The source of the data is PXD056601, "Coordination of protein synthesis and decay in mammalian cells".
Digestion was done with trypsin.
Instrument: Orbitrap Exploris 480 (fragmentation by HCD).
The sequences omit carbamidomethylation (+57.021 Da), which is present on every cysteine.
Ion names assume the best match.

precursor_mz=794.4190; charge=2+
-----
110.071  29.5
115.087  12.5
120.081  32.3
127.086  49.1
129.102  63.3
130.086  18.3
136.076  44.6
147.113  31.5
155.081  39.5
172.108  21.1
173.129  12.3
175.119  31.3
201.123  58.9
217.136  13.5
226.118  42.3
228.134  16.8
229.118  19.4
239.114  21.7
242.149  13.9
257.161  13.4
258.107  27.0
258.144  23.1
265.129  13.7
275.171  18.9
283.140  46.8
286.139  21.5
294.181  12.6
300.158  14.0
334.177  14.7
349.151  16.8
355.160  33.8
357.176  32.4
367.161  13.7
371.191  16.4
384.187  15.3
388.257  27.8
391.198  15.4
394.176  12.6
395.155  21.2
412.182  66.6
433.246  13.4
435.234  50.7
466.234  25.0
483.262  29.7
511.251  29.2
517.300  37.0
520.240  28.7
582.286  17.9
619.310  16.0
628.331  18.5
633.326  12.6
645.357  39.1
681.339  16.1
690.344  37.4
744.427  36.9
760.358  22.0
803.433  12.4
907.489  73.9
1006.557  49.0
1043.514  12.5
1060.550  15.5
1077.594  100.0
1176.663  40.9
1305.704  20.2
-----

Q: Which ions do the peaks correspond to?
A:
  147.11 y1 +K
  275.17 y2 +Q
  388.26 y3 +I
  517.30 y4 +E
  645.36 y5 +Q
  744.43 y6 +V
  907.49 y7 +Y
  1006.56 y8 +V
  1077.59 y9 +A
  1176.66 y10 +V
  1305.70 y11 +E
  155.08 b2 +GP
  283.14 b3 +Q
  412.18 b4 +E
  511.25 b5 +V
  582.29 b6 +A
  129.10 y1-H2O
  130.09 y1-NH3
  257.16 y2-H2O
  258.14 y2-NH3
  628.33 y5-NH3
  265.13 b3-H2O
  394.18 b4-H2O
  395.16 b4-NH3
  127.09 a2
  384.19 a4
  201.12 internal EV-CO
  226.12 internal PQ
  228.13 internal VQ
  229.12 internal EV
  242.15 internal IQ
  258.11 internal QE
  300.16 internal EVA
  334.18 internal AVY
  355.16 internal PQE
  357.18 internal QEV
  371.19 internal QEI
  391.20 internal YVQ
  433.25 internal VAVY
  520.24 internal YVQE
  136.08 Imm-Y

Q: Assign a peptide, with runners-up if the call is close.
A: GPQEVAVYVQEIQK
Estimated probability: 0.99

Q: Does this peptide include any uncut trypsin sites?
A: Count: 0.

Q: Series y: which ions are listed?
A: y1, y2, y3, y4, y5, y6, y7, y8, y9, y10 and y11.

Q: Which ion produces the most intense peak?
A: Peak m/z 1077.594 -> y9: the last 9 residues (AVYVQEIQK), charge 1+.

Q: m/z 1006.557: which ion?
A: You are looking at y8 at m/z 1006.557, which corresponds to the last 8 residues (VYVQEIQK), charge 1+.